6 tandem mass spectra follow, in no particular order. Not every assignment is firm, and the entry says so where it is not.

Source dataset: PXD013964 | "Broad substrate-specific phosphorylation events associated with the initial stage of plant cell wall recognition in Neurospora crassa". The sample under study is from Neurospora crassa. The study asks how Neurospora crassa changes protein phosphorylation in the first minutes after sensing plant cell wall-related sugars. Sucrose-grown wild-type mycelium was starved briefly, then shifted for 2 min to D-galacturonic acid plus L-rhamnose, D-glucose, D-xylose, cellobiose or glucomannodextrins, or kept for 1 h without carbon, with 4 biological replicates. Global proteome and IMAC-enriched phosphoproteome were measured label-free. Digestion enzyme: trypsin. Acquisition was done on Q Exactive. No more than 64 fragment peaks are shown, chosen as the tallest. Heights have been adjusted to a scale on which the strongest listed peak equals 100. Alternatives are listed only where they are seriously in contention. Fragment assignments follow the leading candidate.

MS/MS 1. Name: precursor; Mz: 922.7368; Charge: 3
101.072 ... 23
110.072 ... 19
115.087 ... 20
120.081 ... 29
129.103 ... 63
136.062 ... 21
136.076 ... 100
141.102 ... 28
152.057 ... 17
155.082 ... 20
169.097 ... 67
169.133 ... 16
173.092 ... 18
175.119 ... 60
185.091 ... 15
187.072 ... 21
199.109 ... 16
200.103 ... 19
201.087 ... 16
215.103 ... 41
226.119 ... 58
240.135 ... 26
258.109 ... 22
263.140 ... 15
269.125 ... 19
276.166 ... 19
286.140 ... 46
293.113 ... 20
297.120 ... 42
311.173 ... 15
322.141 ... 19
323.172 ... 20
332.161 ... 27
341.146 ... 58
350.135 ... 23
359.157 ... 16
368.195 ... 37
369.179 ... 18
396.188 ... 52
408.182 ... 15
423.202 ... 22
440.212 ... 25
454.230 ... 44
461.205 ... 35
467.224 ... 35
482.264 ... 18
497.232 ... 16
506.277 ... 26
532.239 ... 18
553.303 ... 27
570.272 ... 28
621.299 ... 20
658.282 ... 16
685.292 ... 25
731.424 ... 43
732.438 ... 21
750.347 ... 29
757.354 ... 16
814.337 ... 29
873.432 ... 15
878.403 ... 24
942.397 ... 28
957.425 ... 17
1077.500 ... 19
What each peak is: 175.119 [y1], 276.166 [y2], 423.202 [y3], 570.272 [y4], 685.292 [y5], 814.337 [y6], 942.397 [y7], 215.103 [b2], 286.140 [b3], 621.299 [y5-CH4SO], 750.347 [y6-CH4SO], 878.403 [y7-CH4SO], 1077.500 [y9-CH4SO], 440.212 [b5-H2O], 553.303 [b6-H2O], 258.109 [int DAA], 332.161 [int PAY], 359.157 [int DAAT], 461.205 [int PAYE], 532.239 [int PAYEA], 101.072 [immonium Q], 120.081 [immonium F], 136.076 [immonium Y]
Interpretation: VDAATLPAYEAGS(ph)VAEAQQEDFM(ox)TR - speculative or VDAAT(ph)LPAYEAGSVAEAQQEDFM(ox)TR - speculative or VDAATLPAY(ph)EAGSVAEAQQEDFM(ox)TR - speculative
The doubt is over which residue is modified.
Neutral mass: 2765.189 Da

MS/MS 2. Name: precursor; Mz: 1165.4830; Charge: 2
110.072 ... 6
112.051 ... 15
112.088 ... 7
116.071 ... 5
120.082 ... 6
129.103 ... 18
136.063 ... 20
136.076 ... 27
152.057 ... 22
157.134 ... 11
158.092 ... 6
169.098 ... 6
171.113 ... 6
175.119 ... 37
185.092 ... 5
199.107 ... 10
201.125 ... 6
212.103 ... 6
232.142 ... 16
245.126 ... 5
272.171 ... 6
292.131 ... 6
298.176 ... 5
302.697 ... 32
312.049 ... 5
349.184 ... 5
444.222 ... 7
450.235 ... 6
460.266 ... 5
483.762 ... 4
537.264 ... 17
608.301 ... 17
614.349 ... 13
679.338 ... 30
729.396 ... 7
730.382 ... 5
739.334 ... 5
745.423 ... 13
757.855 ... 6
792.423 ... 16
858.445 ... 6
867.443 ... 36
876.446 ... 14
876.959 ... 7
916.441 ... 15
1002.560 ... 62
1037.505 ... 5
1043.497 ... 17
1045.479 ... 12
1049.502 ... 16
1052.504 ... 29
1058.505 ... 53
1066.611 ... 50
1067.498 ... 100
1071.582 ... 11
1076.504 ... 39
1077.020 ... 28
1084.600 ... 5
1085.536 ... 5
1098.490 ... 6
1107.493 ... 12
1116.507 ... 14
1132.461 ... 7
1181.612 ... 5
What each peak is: 175.119 [y1], 349.184 [y3], 450.235 [y4], 537.264 [y5], 608.301 [y6], 679.338 [y7], 792.423 [y8], 1002.560 [y10], 916.441 [y16 2+], 158.092 [y1-NH3], 245.126 [y2-NH3], 1071.582 [y11-H3PO4], 614.349 [y12-H3PO4 2+], 729.396 [y14-H3PO4 2+], 867.443 [y16-H3PO4 2+], 1116.507 [prec-H3PO4 2+], 112.088 [immonium R-NH3], 120.082 [immonium F]
Interpretation: (ac)-S(ph)SSDFETERS(ph)PLLAASTSSR - tentative or (ac)-SS(ph)SDFETERS(ph)PLLAASTSSR - speculative or (ac)-SSS(ph)DFETERS(ph)PLLAASTSSR - speculative
The doubt is over which residue is modified.
Neutral mass: 2328.951 Da

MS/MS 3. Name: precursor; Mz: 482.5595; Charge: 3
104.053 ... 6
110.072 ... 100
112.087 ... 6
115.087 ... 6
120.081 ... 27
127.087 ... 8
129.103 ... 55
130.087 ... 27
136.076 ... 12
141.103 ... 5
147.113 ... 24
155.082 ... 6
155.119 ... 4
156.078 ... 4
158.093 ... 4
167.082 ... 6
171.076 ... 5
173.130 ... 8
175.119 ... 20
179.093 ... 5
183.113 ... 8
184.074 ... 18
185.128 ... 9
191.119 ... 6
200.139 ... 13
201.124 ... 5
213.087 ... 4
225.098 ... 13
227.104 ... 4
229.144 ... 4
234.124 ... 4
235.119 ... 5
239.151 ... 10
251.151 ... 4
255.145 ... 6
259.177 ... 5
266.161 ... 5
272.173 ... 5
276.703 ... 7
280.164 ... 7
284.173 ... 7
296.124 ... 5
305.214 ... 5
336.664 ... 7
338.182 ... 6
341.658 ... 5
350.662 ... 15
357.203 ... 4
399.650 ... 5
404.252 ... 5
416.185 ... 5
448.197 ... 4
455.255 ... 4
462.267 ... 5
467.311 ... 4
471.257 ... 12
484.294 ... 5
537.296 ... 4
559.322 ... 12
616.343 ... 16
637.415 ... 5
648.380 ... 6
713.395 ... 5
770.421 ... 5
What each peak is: 147.113 [y1], 404.252 [y4], 648.380 [y6], 225.098 [b2], 399.650 [b7 2+], 129.103 [y1-H2O], 130.087 [y1-NH3], 350.662 [b7-H3PO4 2+], 416.185 [b8-H3PO4 2+], 104.053 [immonium M], 110.072 [immonium H]
Interpretation: HSAST(ph)PHMLSGLK - fair or HSAS(ph)TPHMLSGLK - speculative
The doubt is over which residue is modified.
Neutral mass: 1444.657 Da

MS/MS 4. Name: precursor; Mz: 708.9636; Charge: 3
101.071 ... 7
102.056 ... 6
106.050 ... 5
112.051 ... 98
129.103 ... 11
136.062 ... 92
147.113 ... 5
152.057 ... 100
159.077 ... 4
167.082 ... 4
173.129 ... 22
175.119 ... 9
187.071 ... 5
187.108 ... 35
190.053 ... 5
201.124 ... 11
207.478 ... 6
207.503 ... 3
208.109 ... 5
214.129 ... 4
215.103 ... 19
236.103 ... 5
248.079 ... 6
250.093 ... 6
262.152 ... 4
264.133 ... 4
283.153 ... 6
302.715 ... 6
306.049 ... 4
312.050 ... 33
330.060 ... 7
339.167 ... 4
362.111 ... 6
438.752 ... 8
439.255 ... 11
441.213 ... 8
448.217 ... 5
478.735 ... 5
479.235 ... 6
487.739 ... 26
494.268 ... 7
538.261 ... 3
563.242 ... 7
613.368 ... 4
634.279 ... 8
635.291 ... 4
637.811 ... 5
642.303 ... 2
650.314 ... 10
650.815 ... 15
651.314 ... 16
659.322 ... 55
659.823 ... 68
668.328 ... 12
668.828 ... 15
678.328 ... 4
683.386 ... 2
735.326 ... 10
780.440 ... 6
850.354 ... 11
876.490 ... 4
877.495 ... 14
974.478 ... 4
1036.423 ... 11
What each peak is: 106.050 [y1], 448.217 [y4], 563.242 [y5], 634.279 [y6], 735.326 [y7], 850.354 [y8], 1036.423 [y10], 201.124 [b2], 173.129 [a2], 101.071 [immonium Q], 102.056 [immonium E]
Interpretation: TVSS(ph)PPPGSAQGEDTADRGES - tentative or TVS(ph)SPPPGSAQGEDTADRGES - speculative or TVSSPPPGS(ph)AQGEDTADRGES - speculative
The doubt is over which residue is modified.
Neutral mass: 2123.869 Da

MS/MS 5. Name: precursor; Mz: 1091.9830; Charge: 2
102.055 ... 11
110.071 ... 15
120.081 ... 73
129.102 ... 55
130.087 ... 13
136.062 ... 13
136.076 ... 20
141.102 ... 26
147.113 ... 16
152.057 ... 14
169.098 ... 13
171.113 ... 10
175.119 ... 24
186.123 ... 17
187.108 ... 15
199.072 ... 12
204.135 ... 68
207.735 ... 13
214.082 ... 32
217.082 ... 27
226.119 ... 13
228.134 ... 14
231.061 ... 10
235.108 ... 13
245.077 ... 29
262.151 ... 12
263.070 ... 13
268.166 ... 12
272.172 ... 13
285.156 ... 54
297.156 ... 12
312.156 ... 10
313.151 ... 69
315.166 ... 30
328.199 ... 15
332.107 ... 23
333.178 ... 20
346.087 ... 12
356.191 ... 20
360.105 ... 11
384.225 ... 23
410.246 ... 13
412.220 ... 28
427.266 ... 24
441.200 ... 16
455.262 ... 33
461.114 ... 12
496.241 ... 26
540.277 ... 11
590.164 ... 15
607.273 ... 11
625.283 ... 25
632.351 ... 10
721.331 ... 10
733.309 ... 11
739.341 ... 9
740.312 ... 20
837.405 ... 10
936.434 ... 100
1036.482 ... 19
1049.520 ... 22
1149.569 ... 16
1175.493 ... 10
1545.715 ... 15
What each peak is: 147.113 [y1], 204.135 [y2], 333.178 [y3], 496.241 [y4], 625.283 [y5], 740.312 [y6], 936.434 [y8], 1049.520 [y9], 1545.715 [y14], 129.102 [y1-H2O], 130.087 [y1-NH3], 186.123 [y2-H2O], 187.108 [y2-NH3], 315.166 [y3-H2O], 607.273 [y5-H2O], 214.082 [b3-H3PO4], 313.151 [b4-H3PO4], 412.220 [b5-H3PO4], 540.277 [b6-H3PO4], 1036.482 [b11-H3PO4], 1149.569 [b12-H3PO4], 217.082 [int DE-CO], 228.134 [int VQ], 245.077 [int DE], 285.156 [int VQG], 312.156 [int PVD], 384.225 [int VVQG], 441.200 [int PVDE], 733.309 [int PVDEYE], 102.055 [immonium E], 110.071 [immonium H], 136.076 [immonium Y]
Interpretation: SGS(ph)VVQGNTSHLPVDEYEGK - tentative or S(ph)GSVVQGNTSHLPVDEYEGK - tentative
The doubt is over which residue is modified.
Neutral mass: 2181.951 Da

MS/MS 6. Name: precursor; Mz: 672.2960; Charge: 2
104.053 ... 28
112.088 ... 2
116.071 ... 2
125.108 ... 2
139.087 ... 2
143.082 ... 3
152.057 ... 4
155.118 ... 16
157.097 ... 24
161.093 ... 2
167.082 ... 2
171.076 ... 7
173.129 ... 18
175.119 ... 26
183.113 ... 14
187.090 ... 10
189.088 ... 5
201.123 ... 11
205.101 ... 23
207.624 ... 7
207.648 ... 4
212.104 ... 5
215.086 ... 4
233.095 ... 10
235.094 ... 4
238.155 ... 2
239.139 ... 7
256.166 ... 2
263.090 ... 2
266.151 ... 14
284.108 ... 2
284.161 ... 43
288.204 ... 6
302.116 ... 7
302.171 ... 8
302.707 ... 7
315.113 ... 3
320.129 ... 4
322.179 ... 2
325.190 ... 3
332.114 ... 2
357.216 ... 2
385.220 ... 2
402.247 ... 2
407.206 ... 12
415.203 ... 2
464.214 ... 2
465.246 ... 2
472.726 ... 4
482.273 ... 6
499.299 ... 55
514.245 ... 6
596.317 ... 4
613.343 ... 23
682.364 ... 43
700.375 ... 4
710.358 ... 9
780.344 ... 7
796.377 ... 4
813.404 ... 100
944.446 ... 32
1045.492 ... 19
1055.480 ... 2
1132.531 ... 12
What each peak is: 175.119 [y1], 288.204 [y2], 402.247 [y3], 499.299 [y4], 613.343 [y5], 780.344 [y6], 201.123 [b2], 302.171 [b3], 385.220 [y3-NH3], 482.273 [y4-NH3], 596.317 [y5-NH3], 682.364 [y6-H3PO4], 813.404 [y7-H3PO4], 407.206 [y7-H3PO4 2+], 944.446 [y8-H3PO4], 472.726 [y8-H3PO4 2+], 1045.492 [y9-H3PO4], 1132.531 [y10-H3PO4], 183.113 [b2-H2O], 284.161 [b3-H2O], 415.203 [b4-H2O], 173.129 [a2], 161.093 [int ST-CO], 171.076 [int ST-H2O], 189.088 [int ST], 205.101 [int TM-CO], 212.104 [int NP], 215.086 [int TM-H2O], 233.095 [int TM], 235.094 [int MM-CO], 263.090 [int MM], 302.116 [int STM-H2O], 320.129 [int STM], 325.190 [int PNL], 104.053 [immonium M], 112.088 [immonium R-NH3]
Interpretation: LSTMMS(ph)NPNLR - firm
Explained intensity: 79%; Bond coverage: 8 of 10; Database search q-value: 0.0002; Neutral mass: 1342.577 Da